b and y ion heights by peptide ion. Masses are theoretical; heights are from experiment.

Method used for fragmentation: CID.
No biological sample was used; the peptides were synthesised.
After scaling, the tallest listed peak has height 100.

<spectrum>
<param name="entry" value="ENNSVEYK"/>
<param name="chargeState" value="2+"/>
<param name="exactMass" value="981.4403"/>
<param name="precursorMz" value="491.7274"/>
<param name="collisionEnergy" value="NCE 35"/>
<masses>147.113 244.093 310.176 313.163 358.136 370.185 427.206 439.219 445.168 538.287 544.236 625.319 673.279 739.362 836.342 853.405</masses>
<heights>8 4 58 1 1 8 43 100 3 41 2 20 6 14 7 2</heights>
<label>"y1" "b2" "y2" "y5^2" "b3" "y6^2" "y7^2" "y3" "b4" "y4" "b5" "y5" "b6" "y6" "b7" "y7"</label>
</spectrum>

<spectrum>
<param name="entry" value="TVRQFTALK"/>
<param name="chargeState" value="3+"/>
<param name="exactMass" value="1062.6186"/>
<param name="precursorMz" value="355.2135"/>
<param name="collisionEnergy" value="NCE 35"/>
<masses>147.113 166.121 179.116 201.123 216.644 243.145 260.197 290.179 316.679 331.234 357.224 367.203 402.722 432.259 432.282 459.264 481.793 485.283 579.350 632.352 707.409 733.399 804.436</masses>
<heights>4 1 1 12 2 3 2 2 6 16 1 4 1 100 100 1 19 3 2 1 1 1 1</heights>
<label>"y1" "y3^2" "b3^2" "b2" "y4^2" "b4^2" "y2" "y5^2" "b5^2" "y3" "b3" "b6^2" "b7^2" "y7^2" "y4" "b8^2" "y8^2" "b4" "y5" "b5" "y6" "b6" "b7"</label>
</spectrum>

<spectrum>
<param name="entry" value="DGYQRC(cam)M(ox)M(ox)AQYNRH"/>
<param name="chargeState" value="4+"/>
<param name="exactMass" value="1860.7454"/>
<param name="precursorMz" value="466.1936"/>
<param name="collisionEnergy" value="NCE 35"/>
<masses>156.077 173.056 197.100 213.614 263.465 295.146 310.643 312.178 312.477 336.119 359.175 361.488 394.694 414.832 426.221 464.176 464.178 466.866 468.211 537.694 541.729 569.566 573.212 582.913 589.284 620.279 621.744 637.242 699.795 717.343 775.795 780.309 788.380 845.356 927.345 935.415 1074.380</masses>
<heights>29 24 1 2 4 12 25 9 9 48 28 19 53 28 44 1 1 3 6 17 89 26 20 96 80 20 100 17 5 22 4 2 7 1 1 1 1</heights>
<label>"y1" "b2" "y4^3" "y3^2" "y6^3" "y4^2" "b5^2" "y2" "y7^3" "b3" "y5^2" "y8^3" "y6^2" "y9^3" "y3" "b7^2" "b4" "y10^3" "y7^2" "b8^2" "y8^2" "b13^3" "b9^2" "y13^3" "y4" "b5" "y9^2" "b10^2" "y10^2" "y5" "b12^2" "b6" "y6" "y12^2" "b7" "y7" "b8"</label>
</spectrum>

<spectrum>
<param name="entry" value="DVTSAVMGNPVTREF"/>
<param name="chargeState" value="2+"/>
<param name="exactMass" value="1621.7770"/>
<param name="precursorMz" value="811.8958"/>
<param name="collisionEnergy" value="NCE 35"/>
<masses>295.129 316.150 403.182 451.230 460.235 474.219 552.278 573.288 575.290 651.346 654.324 664.835 704.328 729.356 748.399 754.382 761.350 862.442 875.393 919.463 972.445 1050.504 1071.514 1149.572 1172.562 1220.609 1307.641 1328.663 1408.689 1457.705 1507.757</masses>
<heights>6 5 4 16 3 13 27 28 18 20 22 33 62 100 91 74 32 29 32 64 23 43 25 22 12 4 6 14 1 4 1</heights>
<label>"y2" "b3" "b4" "y3" "y8^2" "b5" "y4" "b6" "y10^2" "y5" "y12^2" "b13^2" "b7" "b14^2" "y6" "y14^2" "b8" "y7" "b9" "y8" "b10" "y9" "b11" "y10" "b12" "y11" "y12" "b13" "y13" "b14" "y14"</label>
</spectrum>

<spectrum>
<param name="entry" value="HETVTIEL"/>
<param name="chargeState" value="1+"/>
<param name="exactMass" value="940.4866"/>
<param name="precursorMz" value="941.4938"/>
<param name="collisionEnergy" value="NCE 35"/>
<masses>267.109 368.156 374.229 467.225 475.276 568.273 574.345 675.392 681.357 804.435 810.399</masses>
<heights>1 6 1 14 2 14 1 7 81 2 100</heights>
<label>"b2" "b3" "y3" "b4" "y4" "b5" "y5" "y6" "b6" "y7" "b7"</label>
</spectrum>

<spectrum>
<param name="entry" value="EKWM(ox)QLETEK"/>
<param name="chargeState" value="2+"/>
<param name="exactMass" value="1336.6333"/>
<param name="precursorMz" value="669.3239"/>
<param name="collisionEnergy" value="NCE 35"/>
<masses>258.145 276.155 360.163 377.203 416.705 444.224 481.226 506.246 540.755 591.260 596.271 604.803 619.330 719.318 747.388 832.402 894.424 961.445 1062.492 1080.503 1191.535 1208.598</masses>
<heights>8 5 1 38 1 17 1 27 19 5 3 43 36 3 33 7 37 13 8 100 14 1</heights>
<label>"b2" "y2" "b5^2" "y3" "b6^2" "b3" "b7^2" "y4" "y8^2" "b4" "b9^2" "y9^2" "y5" "b5" "y6" "b6" "y7" "b7" "b8" "y8" "b9" "y9"</label>
</spectrum>

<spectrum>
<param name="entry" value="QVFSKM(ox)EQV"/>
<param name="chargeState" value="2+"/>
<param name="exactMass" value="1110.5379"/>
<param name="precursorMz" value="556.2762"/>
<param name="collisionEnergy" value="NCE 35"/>
<masses>228.134 246.145 369.179 369.186 375.187 375.203 433.707 442.713 462.235 492.247 497.737 522.223 590.330 650.318 737.350 737.365 866.408 884.418 983.487 994.466</masses>
<heights>8 4 2 2 7 7 12 19 2 4 100 5 1 5 12 12 3 21 1 1</heights>
<label>"b2" "y2" "y6^2" "b6^2" "y3" "b3" "b7^2" "y7^2" "b4" "y8^2" "b8^2" "y4" "b5" "y5" "y6" "b6" "b7" "y7" "y8" "b8"</label>
</spectrum>

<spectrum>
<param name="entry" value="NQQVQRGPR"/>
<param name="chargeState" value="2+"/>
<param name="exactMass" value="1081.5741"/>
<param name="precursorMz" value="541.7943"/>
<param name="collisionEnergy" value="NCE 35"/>
<masses>175.119 243.109 243.151 272.172 307.180 329.193 356.714 371.167 406.212 420.744 470.236 484.773 485.294 598.294 613.353 712.421 754.395 811.417 840.480 908.470 968.538</masses>
<heights>82 79 79 58 42 100 31 69 17 57 78 68 73 43 24 78 71 26 42 40 6</heights>
<label>"y1" "b2" "y4^2" "y2" "y5^2" "y3" "y6^2" "b3" "b7^2" "y7^2" "b4" "y8^2" "y4" "b5" "y5" "y6" "b6" "b7" "y7" "b8" "y8"</label>
</spectrum>

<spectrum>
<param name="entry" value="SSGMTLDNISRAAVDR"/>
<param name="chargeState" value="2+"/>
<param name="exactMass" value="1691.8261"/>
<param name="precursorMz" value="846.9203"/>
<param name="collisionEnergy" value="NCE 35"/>
<masses>290.146 363.133 389.214 444.257 460.251 464.181 501.278 531.289 577.265 615.333 617.298 665.857 687.390 692.292 702.351 731.378 759.865 759.888 774.422 803.404 806.335 887.506 919.419 1001.549 1006.451 1116.576 1162.552 1229.660 1233.589 1304.626 1330.707 1403.695 1461.748 1518.722 1518.769</masses>
<heights>3 1 4 3 9 4 100 21 4 6 5 10 8 9 5 9 17 17 38 22 18 5 6 15 2 1 10 1 4 6 1 6 2 72 72</heights>
<label>"y2" "b4" "y3" "y8^2" "y4" "b5" "y9^2" "y5" "b6" "y11^2" "b12^2" "y12^2" "y6" "b7" "b14^2" "y13^2" "b15^2" "y14^2" "y7" "y15^2" "b8" "y8" "b9" "y9" "b10" "y10" "b11" "y11" "b12" "b13" "y12" "b14" "y13" "b15" "y14"</label>
</spectrum>

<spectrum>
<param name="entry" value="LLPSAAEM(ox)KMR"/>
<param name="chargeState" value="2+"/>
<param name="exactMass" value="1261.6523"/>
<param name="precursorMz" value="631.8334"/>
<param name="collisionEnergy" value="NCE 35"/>
<masses>227.175 324.228 391.188 426.707 434.254 470.223 479.257 482.297 518.749 544.778 553.334 575.291 581.290 682.377 710.332 781.370 852.407 939.439 957.507 1036.491 1088.548 1149.575</masses>
<heights>1 1 1 4 1 1 1 1 100 1 1 3 3 1 1 3 3 1 1 7 1 1</heights>
<label>"b2" "b3" "y6^2" "y7^2" "y3" "y8^2" "b9^2" "b5" "y9^2" "b10^2" "b6" "y10^2" "y4" "b7" "y5" "y6" "y7" "y8" "b9" "y9" "b10" "y10"</label>
</spectrum>

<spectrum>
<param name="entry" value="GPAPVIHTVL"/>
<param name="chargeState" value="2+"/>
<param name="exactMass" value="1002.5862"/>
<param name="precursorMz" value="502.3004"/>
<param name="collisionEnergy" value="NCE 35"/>
<masses>155.081 226.119 231.170 323.171 332.218 336.695 341.218 387.219 389.745 425.263 436.753 469.277 473.790 535.324 582.361 672.383 681.429 773.430 778.482 849.519 872.499</masses>
<heights>8 24 2 1 1 1 1 7 15 13 100 11 2 10 6 6 2 4 66 9 19</heights>
<label>"b2" "b3" "y2" "b4" "y3" "b7^2" "y6^2" "b8^2" "y7^2" "y8^2" "b9^2" "y4" "y9^2" "b6" "y5" "b7" "y6" "b8" "y7" "y8" "b9"</label>
</spectrum>

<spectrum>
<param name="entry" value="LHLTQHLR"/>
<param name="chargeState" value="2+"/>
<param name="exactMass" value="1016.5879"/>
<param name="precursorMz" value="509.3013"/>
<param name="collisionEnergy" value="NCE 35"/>
<masses>175.119 233.145 251.150 277.164 288.203 297.174 327.688 364.234 384.230 422.245 425.262 452.759 465.282 553.320 593.341 654.368 730.399 767.452 843.484 904.511</masses>
<heights>6 1 55 1 6 1 2 26 3 2 11 47 10 8 4 44 5 100 10 1</heights>
<label>"y1" "b4^2" "b2" "y4^2" "y2" "b5^2" "y5^2" "b3" "y6^2" "b7^2" "y3" "y7^2" "b4" "y4" "b5" "y5" "b6" "y6" "b7" "y7"</label>
</spectrum>